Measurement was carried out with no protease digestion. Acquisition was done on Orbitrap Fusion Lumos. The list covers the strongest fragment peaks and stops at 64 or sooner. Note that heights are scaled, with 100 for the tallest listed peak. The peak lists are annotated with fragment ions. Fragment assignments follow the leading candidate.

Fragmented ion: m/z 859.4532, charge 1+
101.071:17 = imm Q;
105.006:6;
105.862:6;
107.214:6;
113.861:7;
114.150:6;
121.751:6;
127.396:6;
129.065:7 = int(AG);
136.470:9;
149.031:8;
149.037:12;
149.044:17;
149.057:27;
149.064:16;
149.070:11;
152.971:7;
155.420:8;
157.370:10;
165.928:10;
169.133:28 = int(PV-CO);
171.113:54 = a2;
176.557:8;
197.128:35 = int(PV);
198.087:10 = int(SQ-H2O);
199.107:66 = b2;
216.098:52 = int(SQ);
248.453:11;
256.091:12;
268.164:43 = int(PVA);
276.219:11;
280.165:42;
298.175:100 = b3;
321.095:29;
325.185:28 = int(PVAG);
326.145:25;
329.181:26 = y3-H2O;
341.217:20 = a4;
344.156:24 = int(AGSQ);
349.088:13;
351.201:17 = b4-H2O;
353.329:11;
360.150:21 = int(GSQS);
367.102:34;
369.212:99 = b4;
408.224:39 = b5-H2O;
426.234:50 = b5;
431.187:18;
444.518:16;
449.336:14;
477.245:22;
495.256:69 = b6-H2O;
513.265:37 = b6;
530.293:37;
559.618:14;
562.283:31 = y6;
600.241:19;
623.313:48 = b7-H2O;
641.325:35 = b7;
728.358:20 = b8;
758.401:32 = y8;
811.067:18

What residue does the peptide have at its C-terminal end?
L/I = leucine or isoleucine.

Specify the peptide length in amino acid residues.
A total of 9 residues.

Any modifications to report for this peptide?
Modifications to report: none.

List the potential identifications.
TPVAGSQSL
Confidence: almost certain, 99%

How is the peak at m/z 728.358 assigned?
m/z 728.358 is assigned as b8, that is, the first 8 residues (TPVAGSQS), charge 1+.

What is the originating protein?
Serine/arginine repetitive matrix protein 2 (SRRM2, Q9UQ35), residues 2467 to 2475.

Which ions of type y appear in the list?
y6 and y8.